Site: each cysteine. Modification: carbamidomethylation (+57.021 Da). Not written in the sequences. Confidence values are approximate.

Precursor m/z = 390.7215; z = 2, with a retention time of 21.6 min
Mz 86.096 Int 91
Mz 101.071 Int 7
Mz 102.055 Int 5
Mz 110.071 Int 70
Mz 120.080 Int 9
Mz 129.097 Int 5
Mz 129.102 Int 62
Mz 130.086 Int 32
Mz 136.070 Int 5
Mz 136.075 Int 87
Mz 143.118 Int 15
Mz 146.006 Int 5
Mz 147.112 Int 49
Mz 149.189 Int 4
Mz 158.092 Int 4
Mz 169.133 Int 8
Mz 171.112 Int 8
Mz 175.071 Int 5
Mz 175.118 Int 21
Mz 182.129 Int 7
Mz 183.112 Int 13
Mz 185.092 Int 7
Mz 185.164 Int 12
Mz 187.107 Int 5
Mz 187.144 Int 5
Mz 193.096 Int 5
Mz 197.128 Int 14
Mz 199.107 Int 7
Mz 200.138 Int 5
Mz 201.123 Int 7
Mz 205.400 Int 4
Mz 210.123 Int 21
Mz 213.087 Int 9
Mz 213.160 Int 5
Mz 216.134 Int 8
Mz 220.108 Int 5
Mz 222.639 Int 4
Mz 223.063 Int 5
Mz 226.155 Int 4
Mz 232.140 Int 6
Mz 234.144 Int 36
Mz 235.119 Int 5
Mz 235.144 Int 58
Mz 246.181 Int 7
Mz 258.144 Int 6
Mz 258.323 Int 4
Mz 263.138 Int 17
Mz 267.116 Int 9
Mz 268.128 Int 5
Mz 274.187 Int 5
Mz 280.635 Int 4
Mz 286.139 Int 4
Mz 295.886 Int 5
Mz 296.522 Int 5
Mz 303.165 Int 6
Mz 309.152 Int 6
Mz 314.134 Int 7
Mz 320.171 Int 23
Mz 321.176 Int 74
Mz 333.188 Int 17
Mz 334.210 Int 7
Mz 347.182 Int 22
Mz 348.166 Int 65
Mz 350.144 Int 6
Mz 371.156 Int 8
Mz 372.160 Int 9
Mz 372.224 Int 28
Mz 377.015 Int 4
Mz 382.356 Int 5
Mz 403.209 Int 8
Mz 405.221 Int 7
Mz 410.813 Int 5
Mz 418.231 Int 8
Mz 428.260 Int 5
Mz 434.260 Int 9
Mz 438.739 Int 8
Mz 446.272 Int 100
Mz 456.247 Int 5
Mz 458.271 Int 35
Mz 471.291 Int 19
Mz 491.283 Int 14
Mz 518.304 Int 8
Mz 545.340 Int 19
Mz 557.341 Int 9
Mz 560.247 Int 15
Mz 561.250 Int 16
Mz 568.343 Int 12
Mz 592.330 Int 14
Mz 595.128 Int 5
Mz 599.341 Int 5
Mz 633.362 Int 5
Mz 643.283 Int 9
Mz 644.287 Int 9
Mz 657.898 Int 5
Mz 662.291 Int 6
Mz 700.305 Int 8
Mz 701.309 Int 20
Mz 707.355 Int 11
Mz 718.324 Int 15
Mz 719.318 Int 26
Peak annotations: 147.112 y1 +K, 246.181 y2 +V, 418.231 y4 +GD, 226.155 b2 +KP, 129.102 y1-H2O, 130.086 y1-NH3, 403.209 b4-NH3, 309.152 b6-NH3++, 110.071 imm(H)
Proposed sequence: KPHGDVK 0.80
Measured neutral mass: 779.428 Da
Further peaks fit a co-eluting peptide: QVHPDTGISSK (3+, m/z 390.20): 234.144 y2, 321.176 y3, 434.260 y4, 491.283 y5, 592.330 y6, 707.355 y7

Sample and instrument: Taxonomy: Homo sapiens. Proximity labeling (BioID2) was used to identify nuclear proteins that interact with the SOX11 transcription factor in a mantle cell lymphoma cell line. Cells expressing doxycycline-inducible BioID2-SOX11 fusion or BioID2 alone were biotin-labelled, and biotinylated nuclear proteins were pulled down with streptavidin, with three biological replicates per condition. Recorded for this sample: strain: JVM2; material: nuclear protein extract; genotype: BioID2 only (control); treatment: doxycycline 0.1 ug/mL and biotin 50 uM; time: 24 h; extract: streptavidin pull-down of biotinylated proteins. Enzyme used for proteolysis: trypsin. Acquired on Orbitrap Fusion Lumos with HCD.